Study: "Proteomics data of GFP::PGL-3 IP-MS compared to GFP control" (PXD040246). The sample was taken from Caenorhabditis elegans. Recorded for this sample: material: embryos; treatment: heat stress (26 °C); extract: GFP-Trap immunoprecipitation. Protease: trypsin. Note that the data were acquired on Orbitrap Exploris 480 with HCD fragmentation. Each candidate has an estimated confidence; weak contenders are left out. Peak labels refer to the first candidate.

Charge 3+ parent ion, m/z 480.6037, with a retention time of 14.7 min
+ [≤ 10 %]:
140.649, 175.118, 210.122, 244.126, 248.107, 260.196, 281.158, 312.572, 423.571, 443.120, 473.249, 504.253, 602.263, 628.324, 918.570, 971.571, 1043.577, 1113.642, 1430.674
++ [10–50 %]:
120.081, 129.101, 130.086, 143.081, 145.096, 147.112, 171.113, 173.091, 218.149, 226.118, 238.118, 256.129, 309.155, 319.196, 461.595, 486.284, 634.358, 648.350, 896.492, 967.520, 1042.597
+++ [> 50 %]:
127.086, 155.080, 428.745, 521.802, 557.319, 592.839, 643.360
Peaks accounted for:
557.319: y11^2
643.360: y13^2
127.086: a2
592.839: y12^2
521.802: y10^2
155.080: b2
147.112: y1
129.101: y1-18
256.129: b3
218.149: y2
486.284: y9^2
130.086: y1-17
173.091: int. TA
226.118: int. PQ
145.096: int. TA-28
634.358: y13-18^2
461.595: y14^3
238.118: b3-18
319.196: y3
1042.597: y10
309.155: b4-18
143.081: int. AA
1113.642: y11
Best candidate: GPTAAAATRPQVTAK, very high
Elemental formula: C61H106N20O20
Monoisotopic mass: 1438.7892 Da
Mass error: +0.0 ppm
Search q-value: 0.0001
Protein match: C2H2-type domain-containing protein (CELE_Y79H2A.3, Q9U1R8)
Location: 1006-1020
Species: Caenorhabditis elegans
Measured neutral mass: 1438.789 Da